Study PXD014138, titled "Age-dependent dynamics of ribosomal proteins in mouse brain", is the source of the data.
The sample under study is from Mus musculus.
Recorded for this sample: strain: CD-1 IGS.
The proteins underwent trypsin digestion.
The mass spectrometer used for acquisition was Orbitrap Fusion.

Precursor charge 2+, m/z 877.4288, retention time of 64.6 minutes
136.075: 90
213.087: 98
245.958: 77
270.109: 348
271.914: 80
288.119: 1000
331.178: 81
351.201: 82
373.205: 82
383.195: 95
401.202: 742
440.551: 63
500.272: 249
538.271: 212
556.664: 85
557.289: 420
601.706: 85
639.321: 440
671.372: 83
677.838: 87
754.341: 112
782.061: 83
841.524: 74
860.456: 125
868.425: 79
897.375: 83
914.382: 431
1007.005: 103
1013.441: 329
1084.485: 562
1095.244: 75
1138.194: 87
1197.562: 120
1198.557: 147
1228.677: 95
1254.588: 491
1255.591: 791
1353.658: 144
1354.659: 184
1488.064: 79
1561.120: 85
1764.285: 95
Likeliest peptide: (fo)-TTGLVGLAVC(cam)DTPHER (prob. 0.90)
Elemental formula: C73H120N22O26S
Precursor error: -2.0 ppm
Bond coverage: 10 of 15
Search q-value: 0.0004
Protein match: NADH dehydrogenase [ubiquinone] 1 alpha subcomplex subunit 5 (Ndufa5, Q9CPP6)
Residues: 8-23
Species: Mus musculus
Peak annotations: [(213.087, "b2-H2O+"), (270.109, "b3-H2O+"), (288.119, "b3+"), (373.205, "a4+"), (383.195, "b4-H2O+"), (401.202, "b4+"), (500.272, "b5+"), (538.271, "y4+"), (557.289, "b6+"), (639.321, "y5+"), (754.341, "y6+"), (868.425, "precursor-H2O++"), (914.382, "y7+"), (1013.441, "y8+"), (1084.485, "y9+"), (1197.562, "y10+"), (1198.557, "y10+ 13C"), (1254.588, "y11+"), (1353.658, "y12+"), (1354.659, "y12+ 13C")]